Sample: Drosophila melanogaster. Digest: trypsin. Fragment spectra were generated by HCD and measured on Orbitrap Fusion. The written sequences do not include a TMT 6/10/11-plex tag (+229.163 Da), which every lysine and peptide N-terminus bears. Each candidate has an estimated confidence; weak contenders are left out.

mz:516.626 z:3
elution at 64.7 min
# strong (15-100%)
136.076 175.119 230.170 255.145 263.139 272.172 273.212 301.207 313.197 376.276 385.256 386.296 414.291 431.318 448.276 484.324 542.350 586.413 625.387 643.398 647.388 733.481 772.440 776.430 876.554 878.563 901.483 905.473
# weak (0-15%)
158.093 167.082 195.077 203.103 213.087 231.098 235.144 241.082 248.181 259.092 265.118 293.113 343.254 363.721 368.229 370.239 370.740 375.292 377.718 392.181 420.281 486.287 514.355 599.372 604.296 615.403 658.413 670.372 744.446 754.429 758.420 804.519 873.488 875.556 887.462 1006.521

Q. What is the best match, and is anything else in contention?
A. {"ALQTEEYVLPR": 0.99}

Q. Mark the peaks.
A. 136.076 imm Y, 158.093 y1-17, 175.119 y1, 203.103 internal-TE-28, 213.087 internal-TE-18, 230.170 tag ion, 231.098 internal-TE, 235.144 internal-YV-28, 241.082 internal-EE-18, 255.145 y2-17, 259.092 internal-EE, 263.139 internal-YV, 265.118 internal-EY-28, 272.172 y2, 273.212 a1, 293.113 internal-EY, 301.207 b1, 368.229 y3-17, 385.256 y3, 386.296 a2, 392.181 internal-EYV, 414.291 b2, 484.324 y4, 514.355 a3, 542.350 b3, 615.403 a4, 625.387 b4-18, 643.398 b4, 647.388 y5, 744.446 a5, 754.429 b5-18, 758.420 y6-18, 772.440 b5, 776.430 y6, 873.488 a6, 887.462 y7-18, 901.483 b6, 905.473 y7, 1006.521 y8

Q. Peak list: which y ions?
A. y1, y2, y3, y4, y5, y6, y7 and y8.

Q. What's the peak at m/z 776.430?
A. The peak at m/z 776.430 comes from y6, that is, the last 6 residues (EYVLPR), charge 1+.

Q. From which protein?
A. Glutamine-dependent NAD(+) synthetase (Nadsyn, Q9VYA0), residues 135 to 145.

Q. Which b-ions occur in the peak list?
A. b1, b2, b3, b4, b5 and b6.